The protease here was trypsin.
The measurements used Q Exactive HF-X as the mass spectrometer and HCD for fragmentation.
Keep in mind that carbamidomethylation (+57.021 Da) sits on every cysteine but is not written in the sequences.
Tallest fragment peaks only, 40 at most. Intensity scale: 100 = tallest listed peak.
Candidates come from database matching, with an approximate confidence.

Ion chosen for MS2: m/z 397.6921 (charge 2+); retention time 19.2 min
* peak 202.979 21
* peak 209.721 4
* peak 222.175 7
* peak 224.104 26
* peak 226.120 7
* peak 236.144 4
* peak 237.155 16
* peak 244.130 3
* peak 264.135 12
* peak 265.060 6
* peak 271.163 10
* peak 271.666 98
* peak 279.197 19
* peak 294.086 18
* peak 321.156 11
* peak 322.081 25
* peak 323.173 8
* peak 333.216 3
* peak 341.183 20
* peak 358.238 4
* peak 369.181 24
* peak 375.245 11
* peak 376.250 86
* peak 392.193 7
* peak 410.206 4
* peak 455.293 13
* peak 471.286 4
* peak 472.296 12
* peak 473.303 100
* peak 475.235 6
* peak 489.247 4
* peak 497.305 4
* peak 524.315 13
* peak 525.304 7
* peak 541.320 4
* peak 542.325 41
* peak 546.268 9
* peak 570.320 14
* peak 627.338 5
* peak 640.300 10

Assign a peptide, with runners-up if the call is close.
GPS(+79.97)PPGAK(+4.03) (confidence 99%)

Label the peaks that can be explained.
mz,ion
222.175,y2+
279.197,y3+
376.250,y4+
473.303,y5+
237.155,y5++
640.300,y6+
369.181,y7++
322.081,b3+
358.238,y4-H2O+
542.325,y6-H3PO4+
271.666,y6-H3PO4++
224.104,b3-H3PO4+
321.156,b4-H3PO4+
475.235,b6-H3PO4+
546.268,b7-H3PO4+
294.086,a3+
226.120,int. PGA
265.060,int. PS(+79.97)
323.173,int. PPGA

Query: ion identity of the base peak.
m/z 473.303 is assigned as y5+, that is, the last 5 residues (PPGAK), charge 1+.

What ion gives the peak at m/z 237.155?
The identity of the m/z 237.155 peak is y5++: the last 5 residues (PPGAK), charge 2+.